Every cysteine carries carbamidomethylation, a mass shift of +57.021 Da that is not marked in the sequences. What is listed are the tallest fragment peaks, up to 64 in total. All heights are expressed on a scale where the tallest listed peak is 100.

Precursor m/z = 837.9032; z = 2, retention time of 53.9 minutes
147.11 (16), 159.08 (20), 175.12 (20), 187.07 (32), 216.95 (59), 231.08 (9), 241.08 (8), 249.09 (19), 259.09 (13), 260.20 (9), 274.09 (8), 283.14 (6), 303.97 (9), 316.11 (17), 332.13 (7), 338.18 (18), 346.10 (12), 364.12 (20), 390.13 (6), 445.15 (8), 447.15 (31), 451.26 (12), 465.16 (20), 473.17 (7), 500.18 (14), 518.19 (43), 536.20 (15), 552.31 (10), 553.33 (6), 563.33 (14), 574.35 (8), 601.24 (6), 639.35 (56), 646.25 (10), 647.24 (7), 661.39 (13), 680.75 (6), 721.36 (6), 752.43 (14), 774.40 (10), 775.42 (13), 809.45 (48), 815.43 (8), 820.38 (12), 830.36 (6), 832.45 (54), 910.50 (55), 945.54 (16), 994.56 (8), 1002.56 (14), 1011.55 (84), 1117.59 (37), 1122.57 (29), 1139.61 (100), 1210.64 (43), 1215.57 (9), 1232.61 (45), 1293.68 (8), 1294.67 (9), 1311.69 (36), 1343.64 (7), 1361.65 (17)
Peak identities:
  175.12 y1 +R
  338.18 y2 +Y
  451.26 y3 +L
  552.31 y4 +T
  639.35 y5 +S
  752.43 y6 +I
  809.45 y7 +G
  910.50 y8 +T
  1011.55 y9 +T
  1139.61 y10 +Q
  1210.64 y11 +A
  1311.69 y12 +T
  364.12 b3 +DTM(ox)
  465.16 b4 +T
  536.20 b5 +A
  1122.57 y10-NH3
  1293.68 y12-H2O
  1294.67 y12-NH3
  721.36 y13-NH3^2
  346.10 b3-H2O
  447.15 b4-H2O
  518.19 b5-H2O
  646.25 b6-H2O
  647.24 b6-NH3
  159.08 internal TG
  231.08 internal TM(ox)-H2O
  249.09 internal TM(ox)
Best match: DTM(ox)TAQTTGISTLYR
ID confidence: high, 99%
Mods: oxidation on M3
Monoisotopic mass: 1673.7931 Da
Intensity explained: 59%
Cleavages seen: 12 of 14
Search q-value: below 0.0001
Taxon: Bos taurus
Precursor neutral mass: 1673.792 Da
Probably co-isolated: DAEEDDGLGNSSNLLK, charge 2, m/z 838.88; its peaks: y1 147.11, b2 187.07, y2 260.20, b3 316.11, b4 445.15, y5 574.35, y6 661.39, y8 832.45, y9 945.54, y10 1002.56, y11 1117.59, y12 1232.61, y13 1361.65

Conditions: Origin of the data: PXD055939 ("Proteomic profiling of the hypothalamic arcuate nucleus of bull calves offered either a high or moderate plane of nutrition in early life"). Taxon: Bos taurus. Experimental condition: material: hypothalamic arcuate nucleus. The sample was digested using trypsin. Spectra were acquired by HCD fragmentation; the instrument was Q Exactive HF.